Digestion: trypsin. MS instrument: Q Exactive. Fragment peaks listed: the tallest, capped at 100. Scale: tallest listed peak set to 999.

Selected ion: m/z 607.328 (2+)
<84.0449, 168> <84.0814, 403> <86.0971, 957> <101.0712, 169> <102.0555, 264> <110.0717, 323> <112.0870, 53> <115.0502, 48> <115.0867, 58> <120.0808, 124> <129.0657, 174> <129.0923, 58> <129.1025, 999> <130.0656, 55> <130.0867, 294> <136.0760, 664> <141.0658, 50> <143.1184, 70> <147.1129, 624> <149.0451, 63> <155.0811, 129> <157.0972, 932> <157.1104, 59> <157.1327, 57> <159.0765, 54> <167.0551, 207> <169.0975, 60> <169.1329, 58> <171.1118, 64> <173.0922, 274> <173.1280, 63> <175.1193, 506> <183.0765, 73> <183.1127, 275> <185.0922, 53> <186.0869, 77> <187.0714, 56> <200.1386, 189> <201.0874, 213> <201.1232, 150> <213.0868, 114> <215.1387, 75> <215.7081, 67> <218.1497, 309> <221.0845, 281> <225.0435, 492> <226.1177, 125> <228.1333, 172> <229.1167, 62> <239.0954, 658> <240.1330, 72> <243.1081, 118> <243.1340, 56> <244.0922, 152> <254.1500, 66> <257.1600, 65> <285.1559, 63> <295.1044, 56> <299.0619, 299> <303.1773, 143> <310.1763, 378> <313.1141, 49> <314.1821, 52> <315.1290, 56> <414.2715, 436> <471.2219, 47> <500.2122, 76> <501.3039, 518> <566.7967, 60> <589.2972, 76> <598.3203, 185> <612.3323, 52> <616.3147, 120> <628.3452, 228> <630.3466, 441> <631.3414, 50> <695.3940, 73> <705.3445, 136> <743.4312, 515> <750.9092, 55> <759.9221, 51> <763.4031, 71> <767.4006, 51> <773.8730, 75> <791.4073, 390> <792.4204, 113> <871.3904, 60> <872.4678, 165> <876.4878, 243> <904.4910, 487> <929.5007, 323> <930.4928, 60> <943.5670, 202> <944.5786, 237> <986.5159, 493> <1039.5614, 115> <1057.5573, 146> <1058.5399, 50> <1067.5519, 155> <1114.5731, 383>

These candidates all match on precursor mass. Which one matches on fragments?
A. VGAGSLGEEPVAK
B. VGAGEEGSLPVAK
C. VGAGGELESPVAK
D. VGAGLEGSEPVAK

VGAGGELESPVAK, candidate C.

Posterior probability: 0.90
Fragment annotation:
84.0449	E-H2O immonium
84.0814	K-NH3 immonium
86.0971	L/I immonium
101.0712	internal GA-CO
102.0555	E immonium
115.0502	internal GG
129.0657	internal GA
129.1025	a2+
130.0867	y1-NH3+
143.1184	internal VA-CO
147.1129	y1+
157.0972	b2+
159.0765	internal GE-CO
171.1118	internal VA
185.0922	internal SP
186.0869	internal GAG
187.0714	internal GE
200.1386	a3+
201.1232	y2-NH3+
215.1387	internal EL-CO
218.1497	y2+
228.1333	b3+
243.1081	internal GAGG
243.1340	internal EL
244.0922	internal GGE
257.1600	a4+
285.1559	b4+
315.1290	internal AGGE
414.2715	y4+
471.2219	b6+
501.3039	y5+
598.3203	precursor-H2O++
612.3323	y6-H2O+
630.3466	y6+
743.4312	y7+
872.4678	y8+
929.5007	y9+
986.5159	y10+
1057.5573	y11+
1114.5731	y12+